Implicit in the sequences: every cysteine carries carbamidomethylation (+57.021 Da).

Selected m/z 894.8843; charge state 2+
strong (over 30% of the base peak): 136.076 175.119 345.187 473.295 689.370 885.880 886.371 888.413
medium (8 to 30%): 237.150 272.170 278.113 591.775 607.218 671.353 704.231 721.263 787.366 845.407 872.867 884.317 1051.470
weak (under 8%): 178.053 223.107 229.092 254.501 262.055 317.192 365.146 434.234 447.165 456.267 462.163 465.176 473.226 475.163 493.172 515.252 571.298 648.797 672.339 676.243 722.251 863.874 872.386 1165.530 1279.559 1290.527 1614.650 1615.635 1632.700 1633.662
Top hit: [-17.0265]-QMSYNNYTDTDAARR - confident, 99%
Modifications: cyclisation to pyroglutamate on the N-terminus
Precursor error: +0.4 ppm
Intensity explained: 77%
Protein match: Bifunctional purine biosynthesis protein PurH (purH, Q0RRJ4)
Residues: 280-294
Organism: Frankia alni
Residues whose order the peaks leave open: Q1-Y4, T8-D9, T10-D11, A12-R14
Labelled peaks:
* 136.076 = imm(Y)
* 175.119 = y1
* 229.092 = int(NN)
* 278.113 = int(YN)
* 365.146 = int(SYN)
* 456.267 = y4-NH3
* 473.295 = y4
* 475.163 = b4-H2O
* 493.172 = b4
* 571.298 = y5-NH3
* 591.775 = y10 2+
* 607.218 = b5
* 648.797 = y11 2+
* 671.353 = y6-H2O
* 672.339 = y6-NH3
* 689.370 = y6
* 704.231 = b6-NH3
* 721.263 = b6
* 787.366 = y7-NH3
* 884.317 = b7
* 885.880 = precursor-H2O 2+
* 886.371 = precursor-NH3 2+
* 888.413 = y8-NH3
* 1051.470 = y9-NH3
* 1165.530 = y10-NH3
* 1279.559 = y11-NH3
* 1614.650 = b14

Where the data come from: The sample analysed here came from Frankia alni ACN14a. Sample conditions: strain: ACN14a. Enzyme used for proteolysis: trypsin. MS used: Q Exactive.